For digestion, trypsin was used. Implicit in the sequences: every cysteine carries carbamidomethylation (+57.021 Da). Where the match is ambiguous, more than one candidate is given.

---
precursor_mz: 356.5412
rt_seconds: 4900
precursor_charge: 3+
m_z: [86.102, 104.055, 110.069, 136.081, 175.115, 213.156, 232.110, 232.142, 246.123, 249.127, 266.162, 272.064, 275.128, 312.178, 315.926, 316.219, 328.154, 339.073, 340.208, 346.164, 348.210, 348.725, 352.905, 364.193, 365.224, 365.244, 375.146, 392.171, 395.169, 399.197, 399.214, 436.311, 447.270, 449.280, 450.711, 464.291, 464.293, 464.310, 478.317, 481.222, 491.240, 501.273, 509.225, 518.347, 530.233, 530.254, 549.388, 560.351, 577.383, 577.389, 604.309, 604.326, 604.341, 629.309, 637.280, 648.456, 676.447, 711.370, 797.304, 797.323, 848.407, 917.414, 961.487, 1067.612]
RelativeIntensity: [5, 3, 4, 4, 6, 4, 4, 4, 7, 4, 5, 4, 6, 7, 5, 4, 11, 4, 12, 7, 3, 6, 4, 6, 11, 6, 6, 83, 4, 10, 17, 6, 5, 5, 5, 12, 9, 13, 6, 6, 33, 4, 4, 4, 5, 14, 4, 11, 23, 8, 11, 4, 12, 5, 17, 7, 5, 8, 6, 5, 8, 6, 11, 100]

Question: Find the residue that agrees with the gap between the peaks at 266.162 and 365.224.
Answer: Difference 99.062, in line with valine (V) (residue mass 99.068).

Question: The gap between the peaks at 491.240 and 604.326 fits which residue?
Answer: gap=113.086; residue=leucine or isoleucine (L/I); residue mass=113.084

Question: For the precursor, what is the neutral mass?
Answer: It comes to 1066.602 Da, via (m/z − 1.00728) × 3.

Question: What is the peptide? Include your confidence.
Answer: {"KHVVLVCGR": "very high"}

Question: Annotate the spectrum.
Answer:
  232.142 y(2)
  392.171 y(3)
  491.240 y(4)
  246.123 y(4) 2+
  604.326 y(5)
  266.162 b(2)
  365.224 b(3)
  464.293 b(4)
  577.383 b(5)
  676.447 b(6)
  375.146 y(3)-NH3
  447.270 b(4)-NH3
  560.351 b(5)-NH3
  549.388 a(5)
  648.456 a(6)
  1067.612 prec
  110.069 imm(H)
Likely co-fragmented peptide: HHAYQCVMSHR, 4+, precursor 357.16. Ions: b(2) 275.128, y(2) 312.178, b(3) 346.164, b(4) 509.225, y(4) 530.254, y(7) 917.414